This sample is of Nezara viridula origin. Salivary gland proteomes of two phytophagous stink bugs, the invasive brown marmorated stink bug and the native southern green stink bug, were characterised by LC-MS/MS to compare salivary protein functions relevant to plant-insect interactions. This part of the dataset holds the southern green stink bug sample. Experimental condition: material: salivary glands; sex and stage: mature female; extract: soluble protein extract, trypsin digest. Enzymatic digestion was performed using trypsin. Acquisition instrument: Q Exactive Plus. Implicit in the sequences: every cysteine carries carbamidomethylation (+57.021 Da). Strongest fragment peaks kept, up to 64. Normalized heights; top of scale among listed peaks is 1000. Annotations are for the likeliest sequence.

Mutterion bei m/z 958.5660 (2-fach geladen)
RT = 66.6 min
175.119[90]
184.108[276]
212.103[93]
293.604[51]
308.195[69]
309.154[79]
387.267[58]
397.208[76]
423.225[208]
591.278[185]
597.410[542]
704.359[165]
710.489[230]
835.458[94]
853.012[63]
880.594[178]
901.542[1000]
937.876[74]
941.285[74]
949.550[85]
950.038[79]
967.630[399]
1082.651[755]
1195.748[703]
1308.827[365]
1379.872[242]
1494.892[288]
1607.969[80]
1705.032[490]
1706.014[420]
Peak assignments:
y1 +R: 175.12
y3 +LV: 387.27
y5 +PI: 597.41
y6 +L: 710.49
y8 +GI: 880.59
y9 +S: 967.63
y10 +D: 1082.65
y11 +I: 1195.75
y12 +L: 1308.83
y13 +A: 1379.87
y14 +D: 1494.89
y15 +I: 1607.97
y16 +P: 1705.03
y16^2+: 853.01
y17^2+ +P: 901.54
b2 +NP: 212.10
b3 +P: 309.15
b6-NH3: 591.28
b7-NH3: 704.36
a2: 184.11
parent-H2O^2+: 949.55
parent-NH3^2+: 950.04
internal-PPI: 308.20
internal-PIDA: 397.21
internal-PPID: 423.23
Suggested sequence: NPPIDALIDSGILPILVR - high, 99%
Molecular formula: C88H150N22O25
Theoretical neutral mass: 1915.1142 Da
Precursor mass error: +1.7 ppm
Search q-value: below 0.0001
From protein: Importin subunit alpha (NEZAVI_LOCUS6309, A0A9P0H691)
Residues: 100-117
Neutral mass: 1915.117 Da